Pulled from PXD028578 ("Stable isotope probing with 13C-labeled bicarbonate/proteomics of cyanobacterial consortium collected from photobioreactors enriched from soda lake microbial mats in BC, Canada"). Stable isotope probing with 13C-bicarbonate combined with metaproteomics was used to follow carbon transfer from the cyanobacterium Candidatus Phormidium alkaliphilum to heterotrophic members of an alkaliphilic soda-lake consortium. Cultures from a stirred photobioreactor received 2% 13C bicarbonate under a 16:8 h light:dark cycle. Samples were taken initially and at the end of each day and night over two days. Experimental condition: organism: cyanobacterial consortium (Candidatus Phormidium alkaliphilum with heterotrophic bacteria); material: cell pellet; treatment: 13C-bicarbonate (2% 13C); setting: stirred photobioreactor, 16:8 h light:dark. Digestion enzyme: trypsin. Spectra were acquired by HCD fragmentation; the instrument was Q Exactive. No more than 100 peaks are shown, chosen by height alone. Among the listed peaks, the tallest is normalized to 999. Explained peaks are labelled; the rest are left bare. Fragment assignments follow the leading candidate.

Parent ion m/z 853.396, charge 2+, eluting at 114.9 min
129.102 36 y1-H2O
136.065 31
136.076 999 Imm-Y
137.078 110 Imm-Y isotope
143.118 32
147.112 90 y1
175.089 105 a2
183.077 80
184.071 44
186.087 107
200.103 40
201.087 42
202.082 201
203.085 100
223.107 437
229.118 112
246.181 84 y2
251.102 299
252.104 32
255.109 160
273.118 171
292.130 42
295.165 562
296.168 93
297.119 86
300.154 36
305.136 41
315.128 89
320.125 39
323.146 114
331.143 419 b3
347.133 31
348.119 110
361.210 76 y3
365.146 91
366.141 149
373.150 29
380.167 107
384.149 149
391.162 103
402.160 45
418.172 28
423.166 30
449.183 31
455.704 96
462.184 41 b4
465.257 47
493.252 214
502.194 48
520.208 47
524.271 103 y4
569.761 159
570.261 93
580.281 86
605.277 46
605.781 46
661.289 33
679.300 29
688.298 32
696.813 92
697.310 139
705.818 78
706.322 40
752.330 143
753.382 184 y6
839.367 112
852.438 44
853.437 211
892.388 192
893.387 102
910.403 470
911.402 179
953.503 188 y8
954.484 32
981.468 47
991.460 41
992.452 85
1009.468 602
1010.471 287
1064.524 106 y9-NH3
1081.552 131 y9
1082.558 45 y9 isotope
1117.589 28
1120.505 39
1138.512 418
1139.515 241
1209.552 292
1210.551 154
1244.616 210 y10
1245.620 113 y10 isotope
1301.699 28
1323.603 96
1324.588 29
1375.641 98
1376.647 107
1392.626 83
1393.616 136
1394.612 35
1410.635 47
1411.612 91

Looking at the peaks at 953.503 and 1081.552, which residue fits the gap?
The gap is 128.049, which matches glutamine (Q), residue mass 128.059.

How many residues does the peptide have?
Number of residues: 14.

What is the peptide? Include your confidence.
* MAQMYQTVTQYDVK	very strong, 99%

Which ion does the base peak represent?
mz=136.076; ion=Imm-Y; description=the immonium ion of tyrosine